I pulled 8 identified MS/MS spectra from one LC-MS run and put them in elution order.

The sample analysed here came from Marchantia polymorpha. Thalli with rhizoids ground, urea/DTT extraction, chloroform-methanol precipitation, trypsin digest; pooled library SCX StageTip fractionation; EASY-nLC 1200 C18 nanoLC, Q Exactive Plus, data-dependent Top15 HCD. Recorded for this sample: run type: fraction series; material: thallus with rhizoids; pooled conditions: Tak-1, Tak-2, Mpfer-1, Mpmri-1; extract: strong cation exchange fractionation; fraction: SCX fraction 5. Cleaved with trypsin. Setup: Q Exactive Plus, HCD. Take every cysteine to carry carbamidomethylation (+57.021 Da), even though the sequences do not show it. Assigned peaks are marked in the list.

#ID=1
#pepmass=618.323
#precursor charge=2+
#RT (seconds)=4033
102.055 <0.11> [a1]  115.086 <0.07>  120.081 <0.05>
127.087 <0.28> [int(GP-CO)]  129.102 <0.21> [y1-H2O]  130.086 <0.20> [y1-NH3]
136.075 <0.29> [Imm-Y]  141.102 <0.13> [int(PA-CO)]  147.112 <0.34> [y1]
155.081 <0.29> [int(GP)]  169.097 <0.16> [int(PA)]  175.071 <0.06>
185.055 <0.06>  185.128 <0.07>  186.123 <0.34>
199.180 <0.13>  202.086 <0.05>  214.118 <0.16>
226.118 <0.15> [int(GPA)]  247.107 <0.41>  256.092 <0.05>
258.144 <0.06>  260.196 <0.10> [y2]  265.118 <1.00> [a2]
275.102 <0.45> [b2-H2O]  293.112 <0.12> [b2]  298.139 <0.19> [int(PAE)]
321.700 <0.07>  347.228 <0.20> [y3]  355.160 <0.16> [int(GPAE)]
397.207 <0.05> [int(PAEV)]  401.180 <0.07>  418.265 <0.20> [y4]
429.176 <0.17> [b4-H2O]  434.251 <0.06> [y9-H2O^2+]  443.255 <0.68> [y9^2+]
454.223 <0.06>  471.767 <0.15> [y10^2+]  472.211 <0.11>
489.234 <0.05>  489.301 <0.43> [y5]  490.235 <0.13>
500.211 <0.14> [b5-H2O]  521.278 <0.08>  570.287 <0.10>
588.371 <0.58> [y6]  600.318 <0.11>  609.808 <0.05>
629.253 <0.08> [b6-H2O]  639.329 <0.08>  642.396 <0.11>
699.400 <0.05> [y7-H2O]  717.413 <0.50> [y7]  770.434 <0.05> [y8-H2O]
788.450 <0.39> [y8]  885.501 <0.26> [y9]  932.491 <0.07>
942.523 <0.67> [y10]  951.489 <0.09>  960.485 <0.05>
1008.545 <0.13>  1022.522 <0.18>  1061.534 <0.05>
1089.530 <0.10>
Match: EYGPAEVAASIK with an M+1 precursor (near certain)
Modified residues: none
Precursor neutral mass: 1234.631 Da (M+1 peak)
Residues whose order the peaks leave open: E1-Y2

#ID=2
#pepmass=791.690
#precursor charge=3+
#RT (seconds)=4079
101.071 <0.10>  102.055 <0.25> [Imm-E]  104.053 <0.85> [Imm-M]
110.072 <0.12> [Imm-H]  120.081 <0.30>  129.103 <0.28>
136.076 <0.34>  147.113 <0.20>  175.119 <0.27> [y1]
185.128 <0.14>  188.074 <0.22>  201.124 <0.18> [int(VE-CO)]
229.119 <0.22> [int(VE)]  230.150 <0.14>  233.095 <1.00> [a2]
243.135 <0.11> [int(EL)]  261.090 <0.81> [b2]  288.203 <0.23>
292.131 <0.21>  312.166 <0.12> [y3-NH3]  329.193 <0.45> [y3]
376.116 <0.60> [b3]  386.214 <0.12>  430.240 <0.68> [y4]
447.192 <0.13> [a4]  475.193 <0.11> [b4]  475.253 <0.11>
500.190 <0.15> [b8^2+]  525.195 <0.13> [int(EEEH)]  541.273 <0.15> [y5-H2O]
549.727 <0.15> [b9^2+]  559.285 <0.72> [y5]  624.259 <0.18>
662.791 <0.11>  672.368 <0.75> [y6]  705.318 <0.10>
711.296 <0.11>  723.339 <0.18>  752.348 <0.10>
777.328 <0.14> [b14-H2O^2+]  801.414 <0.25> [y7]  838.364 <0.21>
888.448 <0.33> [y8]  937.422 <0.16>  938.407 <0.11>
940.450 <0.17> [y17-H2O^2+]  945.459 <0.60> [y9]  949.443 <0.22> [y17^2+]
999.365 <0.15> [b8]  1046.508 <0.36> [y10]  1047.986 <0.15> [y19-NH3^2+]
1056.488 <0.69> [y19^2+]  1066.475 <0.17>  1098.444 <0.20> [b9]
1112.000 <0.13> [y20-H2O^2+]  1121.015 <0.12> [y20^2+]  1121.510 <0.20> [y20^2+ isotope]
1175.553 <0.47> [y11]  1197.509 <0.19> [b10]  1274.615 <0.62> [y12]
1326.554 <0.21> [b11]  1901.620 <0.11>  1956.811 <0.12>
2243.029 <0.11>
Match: MEDVEEEHVVETGSELETPGR with an M+1 precursor (near certain)
Modified residues: none
Precursor neutral mass: 2372.048 Da (M+1 peak)
Residues whose order the peaks leave open: E5-H8, P19-G20

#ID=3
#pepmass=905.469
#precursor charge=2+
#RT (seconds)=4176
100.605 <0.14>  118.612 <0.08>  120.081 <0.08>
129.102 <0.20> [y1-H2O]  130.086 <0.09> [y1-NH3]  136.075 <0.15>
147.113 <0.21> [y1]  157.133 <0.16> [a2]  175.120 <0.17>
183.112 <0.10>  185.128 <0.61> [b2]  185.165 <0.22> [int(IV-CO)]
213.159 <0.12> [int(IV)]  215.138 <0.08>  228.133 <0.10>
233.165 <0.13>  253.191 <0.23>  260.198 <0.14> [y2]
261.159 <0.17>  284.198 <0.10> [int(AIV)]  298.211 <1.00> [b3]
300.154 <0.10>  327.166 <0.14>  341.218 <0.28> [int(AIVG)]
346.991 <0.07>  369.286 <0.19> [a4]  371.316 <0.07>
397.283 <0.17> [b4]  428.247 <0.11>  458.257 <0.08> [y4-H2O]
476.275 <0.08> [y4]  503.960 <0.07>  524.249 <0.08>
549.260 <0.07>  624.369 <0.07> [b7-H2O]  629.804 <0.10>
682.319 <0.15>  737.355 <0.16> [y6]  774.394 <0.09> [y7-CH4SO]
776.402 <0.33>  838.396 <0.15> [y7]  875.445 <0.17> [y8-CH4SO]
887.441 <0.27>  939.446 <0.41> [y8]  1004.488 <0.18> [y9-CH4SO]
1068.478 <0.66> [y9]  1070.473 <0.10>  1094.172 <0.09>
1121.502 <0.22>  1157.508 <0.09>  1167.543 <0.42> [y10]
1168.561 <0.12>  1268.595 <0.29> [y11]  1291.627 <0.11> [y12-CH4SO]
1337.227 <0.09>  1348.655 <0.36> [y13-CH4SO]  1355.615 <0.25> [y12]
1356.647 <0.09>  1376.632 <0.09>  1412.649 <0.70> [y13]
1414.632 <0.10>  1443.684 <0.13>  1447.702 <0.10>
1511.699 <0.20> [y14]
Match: LAIVGSTVETTNM(ox)SELK with an M+1 precursor (near certain)
Modified residues: oxidation on M13
Taxon: Marchantia polymorpha
Precursor neutral mass: 1808.923 Da (M+1 peak)
Residues whose order the peaks leave open: L1-A2, N12-M13, S14-E15

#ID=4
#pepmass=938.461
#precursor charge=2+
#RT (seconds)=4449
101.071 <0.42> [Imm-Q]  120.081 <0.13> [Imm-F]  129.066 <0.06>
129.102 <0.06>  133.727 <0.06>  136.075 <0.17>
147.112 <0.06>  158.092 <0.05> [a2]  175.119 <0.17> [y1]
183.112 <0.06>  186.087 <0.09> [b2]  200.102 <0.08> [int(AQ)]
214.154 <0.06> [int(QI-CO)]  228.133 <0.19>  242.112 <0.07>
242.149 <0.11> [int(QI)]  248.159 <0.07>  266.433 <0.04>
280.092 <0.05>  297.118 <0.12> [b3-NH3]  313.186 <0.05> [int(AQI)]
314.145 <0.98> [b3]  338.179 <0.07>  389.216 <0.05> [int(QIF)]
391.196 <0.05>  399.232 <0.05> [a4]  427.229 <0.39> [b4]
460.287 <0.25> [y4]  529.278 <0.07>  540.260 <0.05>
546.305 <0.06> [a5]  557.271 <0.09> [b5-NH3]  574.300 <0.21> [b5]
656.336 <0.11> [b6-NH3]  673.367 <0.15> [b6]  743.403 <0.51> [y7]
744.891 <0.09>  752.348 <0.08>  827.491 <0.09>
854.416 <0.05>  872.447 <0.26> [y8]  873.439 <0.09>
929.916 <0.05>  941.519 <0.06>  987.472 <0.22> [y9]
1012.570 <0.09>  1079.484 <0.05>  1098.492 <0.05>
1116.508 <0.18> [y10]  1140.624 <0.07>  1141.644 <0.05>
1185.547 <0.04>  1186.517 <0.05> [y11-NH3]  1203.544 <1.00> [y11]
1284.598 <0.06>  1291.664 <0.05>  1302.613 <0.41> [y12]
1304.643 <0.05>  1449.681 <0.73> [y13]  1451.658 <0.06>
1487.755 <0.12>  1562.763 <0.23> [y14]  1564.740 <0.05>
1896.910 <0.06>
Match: NAQIFVSEDEPADSVVR (near certain)
Modified residues: none
Precursor neutral mass: 1874.907 Da
Residues whose order the peaks leave open: N1-A2, P11-D13, S14-V16

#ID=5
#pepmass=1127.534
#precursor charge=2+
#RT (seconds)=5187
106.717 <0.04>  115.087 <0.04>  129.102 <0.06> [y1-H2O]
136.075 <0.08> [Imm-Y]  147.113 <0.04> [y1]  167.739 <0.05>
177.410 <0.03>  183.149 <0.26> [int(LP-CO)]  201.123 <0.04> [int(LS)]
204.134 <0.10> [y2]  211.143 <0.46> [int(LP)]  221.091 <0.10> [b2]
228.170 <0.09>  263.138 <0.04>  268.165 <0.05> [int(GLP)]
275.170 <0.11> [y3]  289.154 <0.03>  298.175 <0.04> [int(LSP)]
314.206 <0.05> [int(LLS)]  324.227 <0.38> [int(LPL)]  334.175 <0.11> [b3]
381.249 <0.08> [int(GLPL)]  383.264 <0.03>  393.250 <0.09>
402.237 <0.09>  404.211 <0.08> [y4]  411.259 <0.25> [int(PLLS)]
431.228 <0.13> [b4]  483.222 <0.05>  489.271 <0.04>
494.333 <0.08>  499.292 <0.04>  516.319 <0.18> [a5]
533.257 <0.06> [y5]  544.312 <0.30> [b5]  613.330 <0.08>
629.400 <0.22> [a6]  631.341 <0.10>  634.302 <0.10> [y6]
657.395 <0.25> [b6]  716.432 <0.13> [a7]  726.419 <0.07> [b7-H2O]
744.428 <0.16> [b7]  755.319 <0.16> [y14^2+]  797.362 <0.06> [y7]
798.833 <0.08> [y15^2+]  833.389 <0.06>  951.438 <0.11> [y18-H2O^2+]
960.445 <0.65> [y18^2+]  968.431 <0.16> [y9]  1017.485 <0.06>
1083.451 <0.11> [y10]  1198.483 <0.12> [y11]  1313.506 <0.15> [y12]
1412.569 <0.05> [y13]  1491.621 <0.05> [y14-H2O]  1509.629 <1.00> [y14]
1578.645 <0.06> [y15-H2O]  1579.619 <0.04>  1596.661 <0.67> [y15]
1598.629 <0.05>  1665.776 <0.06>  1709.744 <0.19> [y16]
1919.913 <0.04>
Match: YGLPLLSPVDDDGNYTEEAGK with an M+1 precursor (near certain)
Modified residues: none
Precursor neutral mass: 2253.053 Da (M+1 peak)
Residues whose order the peaks leave open: Y1-G2, G13-N14

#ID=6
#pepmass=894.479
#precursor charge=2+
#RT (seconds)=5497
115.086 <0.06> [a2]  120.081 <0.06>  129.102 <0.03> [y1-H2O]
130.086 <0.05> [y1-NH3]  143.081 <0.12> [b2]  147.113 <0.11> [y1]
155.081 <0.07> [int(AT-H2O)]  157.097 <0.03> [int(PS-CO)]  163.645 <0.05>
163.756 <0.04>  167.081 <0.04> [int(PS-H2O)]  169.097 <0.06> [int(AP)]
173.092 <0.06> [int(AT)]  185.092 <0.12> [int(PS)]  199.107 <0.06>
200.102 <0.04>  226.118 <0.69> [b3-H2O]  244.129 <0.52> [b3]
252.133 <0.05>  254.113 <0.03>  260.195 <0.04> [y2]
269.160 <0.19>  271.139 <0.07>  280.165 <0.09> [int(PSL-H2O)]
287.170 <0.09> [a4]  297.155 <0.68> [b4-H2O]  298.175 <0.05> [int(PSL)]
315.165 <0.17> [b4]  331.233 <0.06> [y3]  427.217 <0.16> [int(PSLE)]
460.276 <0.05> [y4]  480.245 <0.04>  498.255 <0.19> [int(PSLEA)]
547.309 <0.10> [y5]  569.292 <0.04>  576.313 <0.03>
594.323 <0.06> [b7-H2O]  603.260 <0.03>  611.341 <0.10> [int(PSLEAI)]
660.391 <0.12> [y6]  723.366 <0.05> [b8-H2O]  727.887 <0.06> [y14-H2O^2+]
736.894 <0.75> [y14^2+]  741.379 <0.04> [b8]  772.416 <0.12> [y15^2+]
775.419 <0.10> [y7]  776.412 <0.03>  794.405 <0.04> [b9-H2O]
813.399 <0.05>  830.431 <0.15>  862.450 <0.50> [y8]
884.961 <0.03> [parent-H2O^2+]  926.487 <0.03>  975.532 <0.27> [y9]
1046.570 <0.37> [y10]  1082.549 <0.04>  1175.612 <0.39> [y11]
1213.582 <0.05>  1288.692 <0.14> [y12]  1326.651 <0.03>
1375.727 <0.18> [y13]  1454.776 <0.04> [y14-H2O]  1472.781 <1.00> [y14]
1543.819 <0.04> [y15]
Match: AATAPSLEAISDLSEALK with an M+1 precursor (near certain)
Modified residues: none
Precursor neutral mass: 1786.943 Da (M+1 peak)
Residues whose order the peaks leave open: none

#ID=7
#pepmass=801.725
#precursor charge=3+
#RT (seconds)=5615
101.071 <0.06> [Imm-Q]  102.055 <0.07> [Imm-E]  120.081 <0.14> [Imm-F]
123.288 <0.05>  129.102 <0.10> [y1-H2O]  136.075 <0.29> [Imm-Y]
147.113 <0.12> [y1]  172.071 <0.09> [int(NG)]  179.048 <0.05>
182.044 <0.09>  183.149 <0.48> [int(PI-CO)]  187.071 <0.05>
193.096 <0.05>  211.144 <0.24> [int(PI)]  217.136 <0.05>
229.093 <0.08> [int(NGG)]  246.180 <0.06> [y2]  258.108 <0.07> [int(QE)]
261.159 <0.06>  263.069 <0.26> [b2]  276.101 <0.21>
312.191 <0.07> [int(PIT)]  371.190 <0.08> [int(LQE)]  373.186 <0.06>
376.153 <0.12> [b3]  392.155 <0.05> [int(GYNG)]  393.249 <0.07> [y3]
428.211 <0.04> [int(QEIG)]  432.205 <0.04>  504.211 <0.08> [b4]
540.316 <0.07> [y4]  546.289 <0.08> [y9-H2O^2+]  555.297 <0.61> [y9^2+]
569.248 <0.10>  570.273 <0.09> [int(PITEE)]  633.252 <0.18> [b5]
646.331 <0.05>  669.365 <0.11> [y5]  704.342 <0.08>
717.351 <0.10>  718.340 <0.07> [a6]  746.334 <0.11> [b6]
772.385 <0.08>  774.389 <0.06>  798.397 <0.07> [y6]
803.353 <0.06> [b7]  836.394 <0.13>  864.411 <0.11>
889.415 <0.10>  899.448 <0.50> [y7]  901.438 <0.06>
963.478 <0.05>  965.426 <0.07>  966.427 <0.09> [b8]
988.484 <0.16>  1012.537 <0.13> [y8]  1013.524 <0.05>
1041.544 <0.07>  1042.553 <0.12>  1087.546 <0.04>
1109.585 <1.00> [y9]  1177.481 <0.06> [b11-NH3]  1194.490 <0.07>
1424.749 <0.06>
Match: DM(ox)LQEIGYNGGVPITEEFFVK with an M+1 precursor (near certain)
Modified residues: oxidation on M2
Precursor neutral mass: 2402.153 Da (M+1 peak)
Residues whose order the peaks leave open: D1-M2, N9-V12

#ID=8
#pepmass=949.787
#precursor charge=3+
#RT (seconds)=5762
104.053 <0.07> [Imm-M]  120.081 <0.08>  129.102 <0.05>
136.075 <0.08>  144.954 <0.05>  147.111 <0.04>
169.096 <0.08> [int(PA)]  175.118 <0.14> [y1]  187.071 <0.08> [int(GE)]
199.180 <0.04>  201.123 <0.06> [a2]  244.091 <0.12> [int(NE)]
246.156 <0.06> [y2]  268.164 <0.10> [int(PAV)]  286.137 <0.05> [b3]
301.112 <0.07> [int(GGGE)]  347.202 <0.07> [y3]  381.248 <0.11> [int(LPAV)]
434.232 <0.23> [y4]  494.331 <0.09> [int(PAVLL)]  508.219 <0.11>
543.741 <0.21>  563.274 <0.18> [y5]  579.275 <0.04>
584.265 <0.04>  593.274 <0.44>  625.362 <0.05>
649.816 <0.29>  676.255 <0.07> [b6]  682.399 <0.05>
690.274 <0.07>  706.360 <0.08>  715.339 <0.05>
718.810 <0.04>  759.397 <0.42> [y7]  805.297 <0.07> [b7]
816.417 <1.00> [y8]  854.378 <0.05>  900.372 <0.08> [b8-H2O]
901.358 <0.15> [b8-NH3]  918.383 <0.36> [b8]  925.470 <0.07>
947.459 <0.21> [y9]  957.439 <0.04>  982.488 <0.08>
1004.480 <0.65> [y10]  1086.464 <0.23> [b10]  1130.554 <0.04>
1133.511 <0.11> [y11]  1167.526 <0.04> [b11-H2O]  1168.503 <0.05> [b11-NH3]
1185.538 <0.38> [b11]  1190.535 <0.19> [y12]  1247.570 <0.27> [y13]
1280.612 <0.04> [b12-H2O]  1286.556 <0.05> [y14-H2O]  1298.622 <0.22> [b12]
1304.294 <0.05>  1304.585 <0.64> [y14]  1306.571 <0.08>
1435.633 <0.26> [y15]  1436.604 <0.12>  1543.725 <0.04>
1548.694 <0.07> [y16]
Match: DLGM(ox)NEELPAVLLMGGGEGMGPVESTAR with an M+1 precursor (near certain)
Modified residues: oxidation on M4
Taxon: Marchantia polymorpha
Precursor neutral mass: 2846.339 Da (M+1 peak)
Residues whose order the peaks leave open: D1-G3, M4-E6, P9-A10, P22-V23